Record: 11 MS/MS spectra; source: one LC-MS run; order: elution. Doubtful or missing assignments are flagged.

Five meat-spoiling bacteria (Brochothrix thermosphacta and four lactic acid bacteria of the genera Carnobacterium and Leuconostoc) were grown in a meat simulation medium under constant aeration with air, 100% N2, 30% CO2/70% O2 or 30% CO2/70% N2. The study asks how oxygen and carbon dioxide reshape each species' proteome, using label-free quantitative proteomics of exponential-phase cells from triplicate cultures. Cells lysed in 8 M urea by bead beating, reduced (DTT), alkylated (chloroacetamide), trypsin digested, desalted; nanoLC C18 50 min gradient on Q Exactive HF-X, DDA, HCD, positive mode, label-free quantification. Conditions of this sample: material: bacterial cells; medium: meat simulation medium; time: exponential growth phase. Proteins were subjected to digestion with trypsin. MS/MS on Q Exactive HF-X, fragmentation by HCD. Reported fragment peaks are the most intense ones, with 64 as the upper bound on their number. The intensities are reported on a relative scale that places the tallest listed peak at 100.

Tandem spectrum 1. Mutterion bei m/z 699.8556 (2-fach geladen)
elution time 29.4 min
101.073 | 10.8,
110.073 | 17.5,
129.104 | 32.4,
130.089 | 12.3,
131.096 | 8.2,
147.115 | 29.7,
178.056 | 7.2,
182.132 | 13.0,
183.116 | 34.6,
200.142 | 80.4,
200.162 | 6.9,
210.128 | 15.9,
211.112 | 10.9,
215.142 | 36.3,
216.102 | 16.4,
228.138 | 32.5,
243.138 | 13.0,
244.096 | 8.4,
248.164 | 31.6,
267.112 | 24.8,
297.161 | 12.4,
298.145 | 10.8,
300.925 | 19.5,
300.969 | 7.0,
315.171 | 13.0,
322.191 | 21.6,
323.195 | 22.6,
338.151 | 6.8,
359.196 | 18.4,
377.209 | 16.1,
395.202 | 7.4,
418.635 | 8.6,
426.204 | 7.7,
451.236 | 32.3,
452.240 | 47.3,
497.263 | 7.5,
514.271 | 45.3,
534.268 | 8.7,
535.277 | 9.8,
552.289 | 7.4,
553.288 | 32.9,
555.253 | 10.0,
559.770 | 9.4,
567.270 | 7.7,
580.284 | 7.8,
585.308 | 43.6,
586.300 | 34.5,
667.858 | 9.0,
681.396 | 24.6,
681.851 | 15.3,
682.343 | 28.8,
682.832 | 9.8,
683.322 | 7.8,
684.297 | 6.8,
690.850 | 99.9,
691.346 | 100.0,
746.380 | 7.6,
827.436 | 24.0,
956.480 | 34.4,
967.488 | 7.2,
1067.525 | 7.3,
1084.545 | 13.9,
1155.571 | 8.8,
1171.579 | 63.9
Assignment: QVSQEEIAHETK
Match probability: 99%
PTMs: none
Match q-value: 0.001
Source protein: Elongation factor Ts (tsf, A0AAW8RBL8)
Cleavage: one end was not made by the enzyme
Matched peaks:
147.115  y1
248.164  y2
377.209  y3
514.271  y4
585.308  y5
827.436  y7
956.480  y8
1084.545  y9
1171.579  y10
228.138  b2
315.171  b3
129.104  y1-H2O
130.089  y1-NH3
359.196  y3-H2O
1067.525  y9-NH3
534.268  y9-NH3^2
210.128  b2-H2O
211.112  b2-NH3
297.161  b3-H2O
298.145  b3-NH3
426.204  b4-NH3
555.253  b5-NH3
684.297  b6-NH3
567.270  b10-H2O^2
101.073  a1
200.142  a2
690.850  p-H2O^2
691.346  p-NH3^2
215.142  int(EI-CO)
216.102  int(SQ)
243.138  int(EI)
267.112  int(HE)
322.191  int(IAH)
338.151  int(AHE)
451.236  int(EIAH)
110.073  immonium H

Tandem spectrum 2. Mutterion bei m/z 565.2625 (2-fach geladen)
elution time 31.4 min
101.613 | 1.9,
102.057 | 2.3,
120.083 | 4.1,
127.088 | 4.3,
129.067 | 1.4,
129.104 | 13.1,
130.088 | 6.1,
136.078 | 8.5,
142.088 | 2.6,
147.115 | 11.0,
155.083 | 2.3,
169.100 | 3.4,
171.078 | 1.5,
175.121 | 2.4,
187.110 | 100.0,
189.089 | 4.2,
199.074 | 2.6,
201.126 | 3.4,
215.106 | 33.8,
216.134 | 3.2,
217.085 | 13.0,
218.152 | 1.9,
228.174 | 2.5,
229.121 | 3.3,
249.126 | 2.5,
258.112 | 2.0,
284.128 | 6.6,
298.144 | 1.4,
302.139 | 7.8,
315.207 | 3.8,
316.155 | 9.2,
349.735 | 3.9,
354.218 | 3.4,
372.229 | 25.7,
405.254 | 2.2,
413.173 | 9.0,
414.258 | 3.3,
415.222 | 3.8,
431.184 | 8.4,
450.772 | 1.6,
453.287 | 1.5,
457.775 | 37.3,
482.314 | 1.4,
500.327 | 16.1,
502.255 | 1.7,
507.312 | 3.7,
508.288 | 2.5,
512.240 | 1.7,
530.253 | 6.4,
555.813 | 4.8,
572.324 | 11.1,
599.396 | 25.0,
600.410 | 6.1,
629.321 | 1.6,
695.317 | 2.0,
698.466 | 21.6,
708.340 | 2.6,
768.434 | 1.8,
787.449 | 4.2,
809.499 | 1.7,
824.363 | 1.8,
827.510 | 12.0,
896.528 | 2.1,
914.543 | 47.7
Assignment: no peptide assigned

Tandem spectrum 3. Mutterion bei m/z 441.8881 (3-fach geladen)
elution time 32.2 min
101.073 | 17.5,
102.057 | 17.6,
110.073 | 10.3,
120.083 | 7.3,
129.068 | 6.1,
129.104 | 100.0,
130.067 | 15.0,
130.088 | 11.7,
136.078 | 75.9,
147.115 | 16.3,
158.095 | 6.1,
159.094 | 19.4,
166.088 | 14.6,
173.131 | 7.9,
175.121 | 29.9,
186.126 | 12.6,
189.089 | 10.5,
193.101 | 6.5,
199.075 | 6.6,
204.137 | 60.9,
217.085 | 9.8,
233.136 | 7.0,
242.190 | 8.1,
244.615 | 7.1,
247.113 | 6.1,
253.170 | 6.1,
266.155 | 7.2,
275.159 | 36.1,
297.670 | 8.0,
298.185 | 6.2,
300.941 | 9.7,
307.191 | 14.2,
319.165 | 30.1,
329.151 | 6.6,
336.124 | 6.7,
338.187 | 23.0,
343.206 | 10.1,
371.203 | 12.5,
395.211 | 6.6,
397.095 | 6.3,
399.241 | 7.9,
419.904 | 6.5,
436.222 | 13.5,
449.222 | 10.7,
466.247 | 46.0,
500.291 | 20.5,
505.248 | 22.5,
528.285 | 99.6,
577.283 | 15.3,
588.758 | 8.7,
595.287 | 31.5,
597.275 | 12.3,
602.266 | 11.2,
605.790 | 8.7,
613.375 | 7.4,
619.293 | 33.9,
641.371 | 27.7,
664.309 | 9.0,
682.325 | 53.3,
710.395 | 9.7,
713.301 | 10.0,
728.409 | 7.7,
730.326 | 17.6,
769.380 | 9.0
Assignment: LKDGYQNWN[Deamidated]GK
Match probability: 99%
PTMs: deamidation on N9
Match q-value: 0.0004
Matched peaks:
147.115  y1
204.137  y2
319.165  y3
505.248  y4
619.293  y5
605.790  y10^2
242.190  b2
129.104  y1-H2O
130.088  y1-NH3
186.126  y2-H2O
244.615  y4-NH3^2
602.266  y5-NH3
730.326  y6-NH3
597.275  y10-NH3^2
336.124  int(DGY)
101.073  immonium Q
136.078  immonium Y
159.094  immonium W

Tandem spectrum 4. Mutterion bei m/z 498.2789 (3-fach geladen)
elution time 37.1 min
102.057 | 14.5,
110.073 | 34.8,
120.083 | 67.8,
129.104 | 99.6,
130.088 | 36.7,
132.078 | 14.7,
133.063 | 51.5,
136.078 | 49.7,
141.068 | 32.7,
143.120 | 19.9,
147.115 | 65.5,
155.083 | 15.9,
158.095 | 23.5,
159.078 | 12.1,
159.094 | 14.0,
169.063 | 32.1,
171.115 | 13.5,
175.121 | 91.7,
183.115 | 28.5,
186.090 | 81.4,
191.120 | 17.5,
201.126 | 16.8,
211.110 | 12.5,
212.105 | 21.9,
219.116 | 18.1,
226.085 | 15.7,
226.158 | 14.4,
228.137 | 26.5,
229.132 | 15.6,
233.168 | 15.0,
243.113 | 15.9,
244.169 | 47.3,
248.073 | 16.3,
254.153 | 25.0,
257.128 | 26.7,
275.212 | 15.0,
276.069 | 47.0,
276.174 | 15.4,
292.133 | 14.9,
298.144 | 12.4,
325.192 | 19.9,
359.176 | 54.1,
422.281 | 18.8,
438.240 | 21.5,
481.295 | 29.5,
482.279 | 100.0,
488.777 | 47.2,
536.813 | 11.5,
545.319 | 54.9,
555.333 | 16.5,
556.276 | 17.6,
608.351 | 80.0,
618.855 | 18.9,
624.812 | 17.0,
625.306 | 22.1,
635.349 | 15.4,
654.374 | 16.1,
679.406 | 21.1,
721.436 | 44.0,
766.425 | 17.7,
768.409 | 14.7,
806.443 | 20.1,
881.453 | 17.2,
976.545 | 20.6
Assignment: ANAFLGINHSIAHK
Match probability: 70%
Close rivals: ANAFLGINHSLAHK [30%]
I/L variants: identical fragment masses.
Matched peaks (best match):
147.115  y1
555.333  y5
806.443  y7
976.545  y9
488.777  y9^2
545.319  y10^2
618.855  y11^2
654.374  y12^2
186.090  b2
257.128  b3
129.104  y1-H2O
130.088  y1-NH3
169.063  b2-NH3
158.095  a2
229.132  a3
110.073  immonium H
120.083  immonium F

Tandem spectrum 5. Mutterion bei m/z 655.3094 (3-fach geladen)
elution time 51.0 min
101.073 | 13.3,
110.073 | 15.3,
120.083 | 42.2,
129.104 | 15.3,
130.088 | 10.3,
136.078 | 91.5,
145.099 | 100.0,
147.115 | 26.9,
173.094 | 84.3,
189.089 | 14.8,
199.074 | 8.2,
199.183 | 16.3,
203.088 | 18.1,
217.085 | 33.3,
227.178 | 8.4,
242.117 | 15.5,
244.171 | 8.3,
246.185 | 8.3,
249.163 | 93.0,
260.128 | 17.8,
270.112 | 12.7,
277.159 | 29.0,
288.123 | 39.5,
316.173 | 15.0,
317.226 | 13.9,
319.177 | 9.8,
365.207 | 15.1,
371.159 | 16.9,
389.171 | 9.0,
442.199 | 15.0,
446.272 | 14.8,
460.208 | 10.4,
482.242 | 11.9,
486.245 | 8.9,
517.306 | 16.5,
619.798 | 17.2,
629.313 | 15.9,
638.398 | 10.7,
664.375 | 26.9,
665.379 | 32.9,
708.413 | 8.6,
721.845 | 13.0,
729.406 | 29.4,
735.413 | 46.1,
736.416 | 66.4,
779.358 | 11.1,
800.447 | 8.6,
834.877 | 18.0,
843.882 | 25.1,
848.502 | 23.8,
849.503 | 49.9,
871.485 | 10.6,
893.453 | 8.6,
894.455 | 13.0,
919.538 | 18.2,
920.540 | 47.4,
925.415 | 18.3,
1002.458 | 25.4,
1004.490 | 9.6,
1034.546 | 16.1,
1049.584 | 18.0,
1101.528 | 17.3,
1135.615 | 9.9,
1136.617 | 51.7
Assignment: LYEDGFHVC[Carbamidomethyl]NVFYGSR isolated at M+1
Match probability: 99%
PTMs: carbamidomethylation on C9
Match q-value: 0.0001
Matched peaks:
319.177  y3
482.242  y4
629.313  y5
1002.458  y8
1101.528  y9
619.798  y10^2
721.845  y12^2
779.358  y13^2
843.882  y14^2
925.415  y15^2
277.159  b2
834.877  y14-H2O^2
249.163  a2
110.073  immonium H
120.083  immonium F
136.078  immonium Y

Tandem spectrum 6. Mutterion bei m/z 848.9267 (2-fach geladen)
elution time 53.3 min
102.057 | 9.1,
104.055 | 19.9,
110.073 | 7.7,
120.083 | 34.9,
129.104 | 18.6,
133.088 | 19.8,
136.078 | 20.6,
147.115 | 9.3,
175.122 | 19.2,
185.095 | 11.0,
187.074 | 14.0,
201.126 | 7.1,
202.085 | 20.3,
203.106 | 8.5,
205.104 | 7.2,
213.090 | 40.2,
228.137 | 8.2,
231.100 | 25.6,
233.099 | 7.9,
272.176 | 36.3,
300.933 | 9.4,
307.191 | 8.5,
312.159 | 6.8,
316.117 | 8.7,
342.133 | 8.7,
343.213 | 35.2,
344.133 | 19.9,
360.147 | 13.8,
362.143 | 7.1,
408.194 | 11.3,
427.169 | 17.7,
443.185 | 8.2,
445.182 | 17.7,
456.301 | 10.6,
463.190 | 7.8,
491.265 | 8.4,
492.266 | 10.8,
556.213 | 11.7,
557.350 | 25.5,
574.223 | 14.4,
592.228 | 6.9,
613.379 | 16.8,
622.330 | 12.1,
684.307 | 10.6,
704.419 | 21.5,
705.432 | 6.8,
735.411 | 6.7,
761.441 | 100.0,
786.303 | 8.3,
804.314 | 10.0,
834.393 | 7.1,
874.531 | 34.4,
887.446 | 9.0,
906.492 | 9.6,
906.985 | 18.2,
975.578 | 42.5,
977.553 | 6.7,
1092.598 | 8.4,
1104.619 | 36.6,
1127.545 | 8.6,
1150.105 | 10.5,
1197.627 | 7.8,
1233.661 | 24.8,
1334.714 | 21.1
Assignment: ETMTEETIGFTIAPR isolated at M+1
Match probability: 99%
PTMs: none
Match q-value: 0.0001
Source protein: Single-stranded-DNA-specific exonuclease RecJ (recJ, A0A7Z8CYG0)
Matched peaks:
175.122  y1
272.176  y2
343.213  y3
456.301  y4
557.350  y5
704.419  y6
761.441  y7
874.531  y8
975.578  y9
1104.619  y10
1233.661  y11
1334.714  y12
231.100  b2
362.143  b3
463.190  b4
213.090  b2-H2O
344.133  b3-H2O
445.182  b4-H2O
574.223  b5-H2O
804.314  b7-H2O
102.057  a1
203.106  a2
205.104  int(TM-CO)
233.099  int(TM)
342.133  int(TEE-H2O)
360.147  int(TEE)
104.055  immonium M
120.083  immonium F

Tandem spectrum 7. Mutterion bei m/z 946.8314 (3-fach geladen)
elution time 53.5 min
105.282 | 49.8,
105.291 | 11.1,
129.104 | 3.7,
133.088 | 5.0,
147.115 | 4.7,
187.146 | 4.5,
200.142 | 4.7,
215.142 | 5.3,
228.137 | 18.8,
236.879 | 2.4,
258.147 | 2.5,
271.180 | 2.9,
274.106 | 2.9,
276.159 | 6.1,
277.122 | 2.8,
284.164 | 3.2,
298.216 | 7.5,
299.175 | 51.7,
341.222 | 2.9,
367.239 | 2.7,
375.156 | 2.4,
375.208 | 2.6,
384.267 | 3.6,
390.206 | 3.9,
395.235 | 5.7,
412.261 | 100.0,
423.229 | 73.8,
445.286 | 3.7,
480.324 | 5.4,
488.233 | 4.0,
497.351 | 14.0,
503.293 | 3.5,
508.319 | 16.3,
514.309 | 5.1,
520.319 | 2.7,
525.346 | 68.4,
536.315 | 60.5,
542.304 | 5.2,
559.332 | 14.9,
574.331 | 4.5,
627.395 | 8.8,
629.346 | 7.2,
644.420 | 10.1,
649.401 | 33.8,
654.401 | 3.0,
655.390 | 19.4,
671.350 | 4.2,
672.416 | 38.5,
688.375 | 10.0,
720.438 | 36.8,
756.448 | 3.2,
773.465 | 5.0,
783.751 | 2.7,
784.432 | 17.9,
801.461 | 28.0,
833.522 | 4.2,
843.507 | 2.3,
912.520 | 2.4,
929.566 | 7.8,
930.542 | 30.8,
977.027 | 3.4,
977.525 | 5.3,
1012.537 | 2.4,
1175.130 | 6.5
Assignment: LTSADPEVNSQTEGNVFATLKNPYLK isolated at M+2
Match probability: 60%
Close rivals: another sequence or form [40%]
Matched peaks:
147.115  y1
520.319  y4
1012.537  y18^2
1175.130  y21^2
215.142  b2
129.104  y1-H2O
503.293  y4-NH3
284.164  b3-H2O
187.146  a2

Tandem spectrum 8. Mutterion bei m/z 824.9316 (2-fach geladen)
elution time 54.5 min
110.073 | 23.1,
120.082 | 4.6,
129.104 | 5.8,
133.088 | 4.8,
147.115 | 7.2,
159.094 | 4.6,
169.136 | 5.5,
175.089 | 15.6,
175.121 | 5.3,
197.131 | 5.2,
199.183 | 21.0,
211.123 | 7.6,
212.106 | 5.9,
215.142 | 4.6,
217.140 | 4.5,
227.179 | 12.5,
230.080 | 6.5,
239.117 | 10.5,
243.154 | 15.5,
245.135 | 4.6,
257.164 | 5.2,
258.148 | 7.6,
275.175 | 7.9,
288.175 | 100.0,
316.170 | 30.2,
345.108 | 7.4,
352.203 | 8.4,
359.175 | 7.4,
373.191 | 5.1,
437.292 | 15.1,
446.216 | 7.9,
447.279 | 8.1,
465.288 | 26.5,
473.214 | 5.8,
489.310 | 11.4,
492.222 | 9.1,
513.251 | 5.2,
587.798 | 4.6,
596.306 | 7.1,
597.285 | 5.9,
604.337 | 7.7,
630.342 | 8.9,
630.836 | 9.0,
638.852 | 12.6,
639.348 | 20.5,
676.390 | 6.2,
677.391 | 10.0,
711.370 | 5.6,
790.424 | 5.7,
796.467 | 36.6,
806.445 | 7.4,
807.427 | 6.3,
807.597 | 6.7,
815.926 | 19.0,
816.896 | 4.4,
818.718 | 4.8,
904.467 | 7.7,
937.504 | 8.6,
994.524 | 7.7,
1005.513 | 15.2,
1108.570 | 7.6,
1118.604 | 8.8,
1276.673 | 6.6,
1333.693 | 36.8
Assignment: W[Oxidation]LGGTLTNWDTIQK
Match probability: 75%
Close rivals: another sequence or form [25%]
Matched peaks:
147.115  y1
275.175  y2
489.310  y4
604.337  y5
790.424  y6
904.467  y7
1005.513  y8
1118.604  y9
1276.673  y11
1333.693  y12
316.170  b2
373.191  b3
129.104  y1-H2O
257.164  y2-H2O
258.148  y2-NH3
513.251  b5-H2O
175.089  a1
288.175  a2
815.926  p-H2O^2
197.131  int(TL-H2O)
215.142  int(TL)
159.094  immonium W

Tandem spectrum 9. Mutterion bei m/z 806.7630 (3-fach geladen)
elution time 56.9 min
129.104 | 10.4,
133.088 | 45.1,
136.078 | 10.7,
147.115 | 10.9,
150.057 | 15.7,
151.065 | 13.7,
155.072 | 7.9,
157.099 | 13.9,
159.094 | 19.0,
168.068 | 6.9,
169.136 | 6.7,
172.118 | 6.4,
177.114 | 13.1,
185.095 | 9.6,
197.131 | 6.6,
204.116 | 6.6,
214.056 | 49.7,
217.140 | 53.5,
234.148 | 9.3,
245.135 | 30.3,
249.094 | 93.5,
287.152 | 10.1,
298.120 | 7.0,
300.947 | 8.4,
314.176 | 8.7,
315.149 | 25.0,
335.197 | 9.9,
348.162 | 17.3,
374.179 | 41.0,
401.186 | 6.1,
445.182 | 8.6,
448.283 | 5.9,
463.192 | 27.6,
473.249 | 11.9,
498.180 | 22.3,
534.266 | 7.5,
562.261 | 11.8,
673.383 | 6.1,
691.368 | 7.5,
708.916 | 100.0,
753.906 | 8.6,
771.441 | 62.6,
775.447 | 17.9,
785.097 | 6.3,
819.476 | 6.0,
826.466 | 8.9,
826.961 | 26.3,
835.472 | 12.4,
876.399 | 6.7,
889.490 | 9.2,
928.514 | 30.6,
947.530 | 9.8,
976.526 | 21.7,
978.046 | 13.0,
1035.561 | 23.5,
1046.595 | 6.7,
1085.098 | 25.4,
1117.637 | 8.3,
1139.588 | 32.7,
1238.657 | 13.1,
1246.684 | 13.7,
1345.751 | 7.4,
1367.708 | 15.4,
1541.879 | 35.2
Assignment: TM[Oxidation]VDVWQPVVEAVQKNELTSK isolated at M+1
Match probability: 99%
PTMs: oxidation on M2
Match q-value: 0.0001
Source protein: phosphoenolpyruvate--glycerone phosphotransferase (dhaL, A0A2R8A430)
Matched peaks:
147.115  y1
234.148  y2
335.197  y3
448.283  y4
691.368  y6
819.476  y7
947.530  y8
1046.595  y9
1117.637  y10
1246.684  y11
1345.751  y12
673.383  y12^2
1541.879  y14
771.441  y14^2
835.472  y15^2
928.514  y16^2
978.046  y17^2
1035.561  y18^2
1085.098  y19^2
249.094  b2
348.162  b3
463.192  b4
562.261  b5
876.399  b7
129.104  y1-H2O
826.466  y15-H2O^2
826.961  y15-NH3^2
185.095  b2-CH4SO
445.182  b4-H2O
534.266  a5
785.097  p-CH4SO^3
169.136  int(PV-CO)
197.131  int(PV)
287.152  int(WQ-CO)
314.176  int(VDV)
315.149  int(WQ)
401.186  int(DVW)

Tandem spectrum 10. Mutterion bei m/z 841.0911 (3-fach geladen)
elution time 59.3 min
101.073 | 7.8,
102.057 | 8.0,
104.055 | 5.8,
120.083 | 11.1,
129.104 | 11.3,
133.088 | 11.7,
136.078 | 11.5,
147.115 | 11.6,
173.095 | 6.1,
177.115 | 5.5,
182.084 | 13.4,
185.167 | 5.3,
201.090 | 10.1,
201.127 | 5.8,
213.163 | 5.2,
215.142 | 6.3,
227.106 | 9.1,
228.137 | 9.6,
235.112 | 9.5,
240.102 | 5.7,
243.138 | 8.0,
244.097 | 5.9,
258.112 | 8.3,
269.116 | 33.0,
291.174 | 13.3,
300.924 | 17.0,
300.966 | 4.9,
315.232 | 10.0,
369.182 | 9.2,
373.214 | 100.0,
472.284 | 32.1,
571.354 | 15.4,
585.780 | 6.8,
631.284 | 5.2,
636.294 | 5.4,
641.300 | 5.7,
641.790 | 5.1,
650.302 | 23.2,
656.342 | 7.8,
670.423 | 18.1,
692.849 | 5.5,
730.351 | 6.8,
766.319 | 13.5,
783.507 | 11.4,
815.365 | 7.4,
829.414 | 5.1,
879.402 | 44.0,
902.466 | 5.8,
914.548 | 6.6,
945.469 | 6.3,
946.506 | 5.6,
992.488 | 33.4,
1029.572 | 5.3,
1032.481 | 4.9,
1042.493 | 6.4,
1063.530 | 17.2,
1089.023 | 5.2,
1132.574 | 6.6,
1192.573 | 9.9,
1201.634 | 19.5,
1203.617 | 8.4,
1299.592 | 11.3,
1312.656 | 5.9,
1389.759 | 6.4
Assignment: KDEFMDIIAEQN[Deamidated]GDMLVVVPEK
Match probability: 95%
PTMs: deamidation on N12
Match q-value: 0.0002
Matched peaks:
147.115  y1
373.214  y3
472.284  y4
571.354  y5
670.423  y6
783.507  y7
914.548  y8
1029.572  y9
1201.634  y11
766.319  b6
879.402  b7
992.488  b8
1063.530  b9
1192.573  b10
129.104  y1-H2O
1312.656  y12-NH3
656.342  y12-H2O^2
227.106  b2-NH3
173.095  int(AE-CO)
185.167  int(LV-CO)
201.090  int(AE)
213.163  int(LV)
240.102  int(EQ-H2O)
244.097  int(QN[Deamidated])
258.112  int(EQ)
101.073  immonium Q
102.057  immonium E
104.055  immonium M
120.083  immonium F

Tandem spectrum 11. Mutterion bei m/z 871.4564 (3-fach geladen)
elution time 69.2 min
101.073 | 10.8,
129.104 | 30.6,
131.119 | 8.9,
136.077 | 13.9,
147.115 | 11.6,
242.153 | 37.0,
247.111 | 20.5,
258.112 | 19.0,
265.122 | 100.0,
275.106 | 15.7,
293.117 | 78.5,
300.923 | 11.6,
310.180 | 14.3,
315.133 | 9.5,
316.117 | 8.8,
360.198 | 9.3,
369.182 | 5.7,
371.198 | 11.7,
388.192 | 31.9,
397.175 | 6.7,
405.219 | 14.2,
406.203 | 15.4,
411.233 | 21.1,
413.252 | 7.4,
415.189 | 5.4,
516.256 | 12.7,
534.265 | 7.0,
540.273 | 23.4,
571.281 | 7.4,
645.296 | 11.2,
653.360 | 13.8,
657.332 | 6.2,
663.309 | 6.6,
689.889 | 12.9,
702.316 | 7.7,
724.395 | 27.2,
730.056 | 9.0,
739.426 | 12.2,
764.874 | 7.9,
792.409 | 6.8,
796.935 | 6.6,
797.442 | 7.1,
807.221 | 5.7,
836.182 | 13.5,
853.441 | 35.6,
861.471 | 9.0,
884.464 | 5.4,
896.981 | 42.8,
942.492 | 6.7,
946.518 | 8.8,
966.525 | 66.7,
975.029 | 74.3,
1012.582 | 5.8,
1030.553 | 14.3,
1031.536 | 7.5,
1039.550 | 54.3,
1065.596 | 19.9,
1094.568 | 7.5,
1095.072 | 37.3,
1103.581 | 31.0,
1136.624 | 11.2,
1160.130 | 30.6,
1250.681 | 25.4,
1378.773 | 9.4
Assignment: EYLQEGVAEDVKNAVLEAIETYK isolated at M+1
Match probability: 99%
PTMs: none
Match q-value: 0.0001
Source protein: Glutamyl-tRNA(Gln) amidotransferase subunit A (gatA, A0A5F0MIG2)
Matched peaks:
147.115  y1
310.180  y2
411.233  y3
540.273  y4
653.360  y5
724.395  y6
853.441  y7
966.525  y8
1065.596  y9
1250.681  y11
1378.773  y12
689.889  y12^2
739.426  y13^2
796.935  y14^2
861.471  y15^2
896.981  y16^2
946.518  y17^2
975.029  y18^2
1039.550  y19^2
1103.581  y20^2
1160.130  y21^2
293.117  b2
406.203  b3
534.265  b4
663.309  b5
129.104  y1-H2O
1030.553  y19-H2O^2
1094.568  y20-H2O^2
1095.072  y20-NH3^2
275.106  b2-H2O
388.192  b3-H2O
516.256  b4-H2O
645.296  b5-H2O
702.316  b6-H2O
764.874  b14-H2O^2
265.122  a2
242.153  int(LQ)
258.112  int(QE)
315.133  int(QEG)
316.117  int(AED)
371.198  int(LQE)
405.219  int(YLQ)
415.189  int(VAED)
101.073  immonium Q
136.077  immonium Y
797.442  y14^2 isotope